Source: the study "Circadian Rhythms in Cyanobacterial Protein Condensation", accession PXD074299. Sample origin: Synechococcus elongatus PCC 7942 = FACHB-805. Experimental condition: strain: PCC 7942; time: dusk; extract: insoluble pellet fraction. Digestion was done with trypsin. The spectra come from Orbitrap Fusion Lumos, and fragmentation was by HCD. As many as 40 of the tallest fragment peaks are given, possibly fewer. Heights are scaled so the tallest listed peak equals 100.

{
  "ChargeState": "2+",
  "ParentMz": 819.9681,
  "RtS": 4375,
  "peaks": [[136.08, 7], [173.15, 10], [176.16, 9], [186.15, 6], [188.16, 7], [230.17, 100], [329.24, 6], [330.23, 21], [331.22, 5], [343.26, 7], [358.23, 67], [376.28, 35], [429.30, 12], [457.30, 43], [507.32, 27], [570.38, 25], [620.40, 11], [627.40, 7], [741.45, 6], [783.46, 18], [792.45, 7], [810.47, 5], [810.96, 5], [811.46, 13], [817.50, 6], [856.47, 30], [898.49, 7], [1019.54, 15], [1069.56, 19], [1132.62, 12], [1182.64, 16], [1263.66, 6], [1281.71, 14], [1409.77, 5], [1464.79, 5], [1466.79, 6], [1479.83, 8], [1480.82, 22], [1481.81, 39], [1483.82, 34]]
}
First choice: [+229.1629]-QVLGNDYIMK[+229.1629] (very high)
Modified residues: a TMT 6/10/11-plex tag on the N-terminus and a TMT 6/10/11-plex tag on K10
Molecular formula: C68[13C]8H125N15[15N]2O20S
Precursor error: -0.0 ppm
Explained intensity: 73%
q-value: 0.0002
Measured neutral mass: 1637.922 Da
Fragment matches:
376.28 → y1
507.32 → y2
620.40 → y3
783.46 → y4
898.49 → y5
1069.56 → y7
1182.64 → y8
1281.71 → y9
358.23 → b1
457.30 → b2
570.38 → b3
627.40 → b4
741.45 → b5
856.47 → b6
1019.54 → b7
1132.62 → b8
1263.66 → b9
330.23 → a1
429.30 → a2
810.96 → prec-H2O++
811.46 → prec-NH3++
136.08 → imm. Y
230.17 → tag ion